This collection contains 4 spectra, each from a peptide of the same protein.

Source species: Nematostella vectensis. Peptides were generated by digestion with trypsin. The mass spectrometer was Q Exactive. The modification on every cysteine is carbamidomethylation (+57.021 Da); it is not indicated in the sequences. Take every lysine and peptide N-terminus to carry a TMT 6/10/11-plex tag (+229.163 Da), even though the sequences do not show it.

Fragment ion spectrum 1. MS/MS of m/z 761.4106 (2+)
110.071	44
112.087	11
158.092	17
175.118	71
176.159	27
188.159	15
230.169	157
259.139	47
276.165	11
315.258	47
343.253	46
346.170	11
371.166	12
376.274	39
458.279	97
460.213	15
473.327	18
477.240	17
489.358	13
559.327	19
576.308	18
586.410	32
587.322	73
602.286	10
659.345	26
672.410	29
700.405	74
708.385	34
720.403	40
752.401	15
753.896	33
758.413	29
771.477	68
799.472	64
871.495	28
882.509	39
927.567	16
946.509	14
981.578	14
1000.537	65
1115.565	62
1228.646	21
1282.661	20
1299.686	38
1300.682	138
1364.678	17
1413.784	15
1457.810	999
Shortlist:
#1 IDEIVM(+15.99)VGGSTR [almost certain]
Marked peaks:
230.169  cleaved tag
458.279  b2
700.405  b4
587.322  b3
175.118  y1
771.477  a5
1000.537  y10-CH4SO
799.472  b5
1115.565  y11-CH4SO
315.258  a1
259.139  y2-NH3
343.253  b1
882.509  b6-CH4SO
672.410  a4
758.413  y8-CH4SO
871.495  y9-CH4SO
659.345  y7-CH4SO
1228.646  b10-H2O
559.327  a3
576.308  y6
158.092  y1-NH3
477.240  y5
752.401  parent-H2O²⁺
460.213  y5-NH3
981.578  b7-CH4SO
946.509  b6
276.165  y2
112.087  Imm-R-NH3
346.170  y3-NH3

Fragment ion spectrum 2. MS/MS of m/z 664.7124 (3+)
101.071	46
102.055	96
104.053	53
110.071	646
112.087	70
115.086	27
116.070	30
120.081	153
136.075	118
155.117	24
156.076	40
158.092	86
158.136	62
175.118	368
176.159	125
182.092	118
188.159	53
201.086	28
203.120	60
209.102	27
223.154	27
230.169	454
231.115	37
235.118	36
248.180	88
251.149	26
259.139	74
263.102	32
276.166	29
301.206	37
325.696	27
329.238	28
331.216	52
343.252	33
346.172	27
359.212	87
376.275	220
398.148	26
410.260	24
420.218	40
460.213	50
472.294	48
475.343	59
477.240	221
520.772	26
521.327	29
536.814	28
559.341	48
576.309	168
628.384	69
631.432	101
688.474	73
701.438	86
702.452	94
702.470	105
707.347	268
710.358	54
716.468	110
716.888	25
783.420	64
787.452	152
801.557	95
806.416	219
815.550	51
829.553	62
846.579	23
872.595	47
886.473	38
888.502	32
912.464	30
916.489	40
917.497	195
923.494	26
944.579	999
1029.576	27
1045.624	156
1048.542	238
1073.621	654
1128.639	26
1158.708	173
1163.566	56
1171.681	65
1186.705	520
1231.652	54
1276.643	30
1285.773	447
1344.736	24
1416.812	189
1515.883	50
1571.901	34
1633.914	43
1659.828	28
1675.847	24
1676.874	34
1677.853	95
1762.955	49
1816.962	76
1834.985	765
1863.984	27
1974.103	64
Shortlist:
#1 EKIDEIVMVGGSTR [almost certain]
Marked peaks:
944.579  b4
1073.621  b5
1186.705  b6
230.169  cleaved tag
1285.773  b7
175.118  y1
707.347  y7
1048.542  y10
477.240  y5
806.416  y8
1416.812  b8
1158.708  a6
576.309  y6
1045.624  a5
716.468  b2
102.055  Imm-E
801.557  a3
359.212  b1
158.092  y1-NH3
259.139  y2-NH3
688.474  a2
112.087  Imm-R-NH3
829.553  b3
203.120  int(VM-CO)
1163.566  y11
104.053  Imm-M
331.216  a1
460.213  y5-NH3
1515.883  b9
1633.914  y13
420.218  y4
231.115  int(VM)
1276.643  y12
276.166  y2
346.172  y3-NH3

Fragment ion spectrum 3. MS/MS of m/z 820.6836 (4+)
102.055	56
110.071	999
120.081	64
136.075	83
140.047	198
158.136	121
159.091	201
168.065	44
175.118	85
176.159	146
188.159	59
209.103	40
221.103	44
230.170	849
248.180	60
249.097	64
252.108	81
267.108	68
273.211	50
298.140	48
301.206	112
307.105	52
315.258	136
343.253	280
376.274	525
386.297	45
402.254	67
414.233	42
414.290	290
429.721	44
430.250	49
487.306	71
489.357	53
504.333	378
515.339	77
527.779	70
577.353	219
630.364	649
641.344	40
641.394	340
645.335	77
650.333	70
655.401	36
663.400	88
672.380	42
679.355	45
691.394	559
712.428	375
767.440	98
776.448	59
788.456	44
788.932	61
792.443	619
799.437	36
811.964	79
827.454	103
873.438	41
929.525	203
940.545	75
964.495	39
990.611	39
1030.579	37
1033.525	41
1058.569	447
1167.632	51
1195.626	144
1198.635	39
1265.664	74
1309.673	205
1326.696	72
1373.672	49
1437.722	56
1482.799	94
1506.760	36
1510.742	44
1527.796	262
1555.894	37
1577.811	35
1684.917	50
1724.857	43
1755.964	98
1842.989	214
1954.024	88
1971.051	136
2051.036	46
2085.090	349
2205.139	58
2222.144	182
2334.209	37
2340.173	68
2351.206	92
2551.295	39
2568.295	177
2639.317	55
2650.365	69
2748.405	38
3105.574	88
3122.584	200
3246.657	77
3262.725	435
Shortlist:
#1 ATLDWLEHNQSAEKEEIDAHQK [almost certain]
Marked peaks:
110.071  Imm-H
230.170  cleaved tag
630.364  b4
376.274  y1
1058.569  b7
504.333  y2
712.428  y4
2085.090  y14
641.394  y3
1842.989  y12
1309.673  b9
929.525  b6
159.091  Imm-W
2222.144  y15
2568.295  b18
1195.626  b8
1971.051  y13
301.206  b1
827.454  y5
1755.964  y11
2351.206  y16
1954.024  y13-NH3
252.108  int(HN)
515.339  b3
940.545  y6
487.306  y2-NH3
2650.365  y18
2340.173  b16
267.108  int(EH)
402.254  b2
249.097  int(EH-H2O)
2205.139  y15-NH3
1437.722  b10
102.055  Imm-E
2639.317  b19
1167.632  a8
273.211  a1
1684.917  y10
1724.857  b13
414.233  y5²⁺
209.103  int(AH)
1198.635  y8
2551.295  b18-NH3
1555.894  y9
1030.579  a7
1506.760  b11-H2O
1577.811  b12-H2O

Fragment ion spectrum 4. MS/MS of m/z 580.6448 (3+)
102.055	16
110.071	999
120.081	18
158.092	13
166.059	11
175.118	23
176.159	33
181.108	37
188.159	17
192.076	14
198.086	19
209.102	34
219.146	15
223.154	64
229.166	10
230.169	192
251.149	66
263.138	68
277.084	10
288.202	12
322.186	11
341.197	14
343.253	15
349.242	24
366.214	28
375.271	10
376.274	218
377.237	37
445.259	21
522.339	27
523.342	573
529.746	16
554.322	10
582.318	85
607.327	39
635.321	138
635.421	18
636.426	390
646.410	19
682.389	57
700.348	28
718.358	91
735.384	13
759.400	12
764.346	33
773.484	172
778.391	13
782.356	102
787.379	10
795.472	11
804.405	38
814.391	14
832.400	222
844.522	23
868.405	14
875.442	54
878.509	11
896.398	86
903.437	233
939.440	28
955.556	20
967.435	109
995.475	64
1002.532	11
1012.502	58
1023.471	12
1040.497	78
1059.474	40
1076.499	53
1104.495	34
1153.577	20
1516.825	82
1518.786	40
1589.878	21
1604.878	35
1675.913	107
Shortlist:
#1 FEEM(+15.99)NAHLFK [almost certain]
Marked peaks:
110.071  Imm-H
523.342  y2
636.426  y3
903.437  b6-CH4SO
832.400  b5-CH4SO
376.274  y1
230.169  cleaved tag
773.484  y4
635.321  b3
967.435  b6
782.356  b4
718.358  b4-CH4SO
896.398  b5
1040.497  b7-CH4SO
251.149  int(HL)
223.154  int(HL-CO)
1076.499  a7
607.327  a3
377.237  b1
181.108  int(AH-CO)
209.102  int(AH)
1104.495  b7
764.346  b4-H2O
939.440  a6
349.242  a1
844.522  y5
1153.577  b8-CH4SO
120.081  Imm-F
102.055  Imm-E
868.405  a5
322.186  int(AHL)
277.084  int(EM(+15.99))

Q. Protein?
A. Heat shock protein 70 (NEMVEDRAFT_v1g195315, A7T144).

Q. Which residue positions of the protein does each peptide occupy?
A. FEEMNAHLFK (302-311), EKIDEIVMVGGSTR (330-343), IDEIVMVGGSTR (332-343), ATLDWLEHNQSAEKEEIDAHQK (577-598).

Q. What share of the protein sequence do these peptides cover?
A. Residues covered: 46; residues in the protein: 653; coverage: 7%.